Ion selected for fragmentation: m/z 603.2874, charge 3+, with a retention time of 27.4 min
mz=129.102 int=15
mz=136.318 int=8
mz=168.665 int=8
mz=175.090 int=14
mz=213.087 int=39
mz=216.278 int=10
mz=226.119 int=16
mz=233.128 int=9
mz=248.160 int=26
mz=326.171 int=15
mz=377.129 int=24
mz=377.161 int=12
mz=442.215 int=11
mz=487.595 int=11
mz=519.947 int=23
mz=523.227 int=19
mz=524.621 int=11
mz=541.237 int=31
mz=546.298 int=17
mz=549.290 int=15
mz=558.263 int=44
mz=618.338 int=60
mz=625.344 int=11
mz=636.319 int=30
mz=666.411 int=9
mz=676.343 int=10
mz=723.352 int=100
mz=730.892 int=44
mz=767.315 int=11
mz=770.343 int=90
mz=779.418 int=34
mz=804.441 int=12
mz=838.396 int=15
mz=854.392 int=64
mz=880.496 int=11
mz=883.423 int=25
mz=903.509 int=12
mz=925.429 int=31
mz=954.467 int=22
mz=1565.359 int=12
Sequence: KNNSNPDLAMSSSDVTK 99%
Chemical formula: C72H122N22O30S
Precursor error: -0.8 ppm
Cleavages seen: 8 of 16
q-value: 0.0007
Neutral mass: 1806.840 Da
Order not fixed by the main ion series: K1-N5, P6-D7, S13-V15, T16-K17
Peak assignments: 248.16 -> y2; 549.29 -> y5; 636.32 -> y6; 723.35 -> y7; 854.39 -> y8; 925.43 -> y9; 558.26 -> b5; 770.34 -> b7; 883.42 -> b8; 442.22 -> b8^2+; 954.47 -> b9; 129.10 -> y1-18; 226.12 -> b2-17; 541.24 -> b5-17; 377.16 -> b7-17^2+; 213.09 -> int PD; 326.17 -> int PDL; 377.13 -> int SSSD

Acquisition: Proteins were digested with trypsin. Data were collected on Orbitrap Fusion.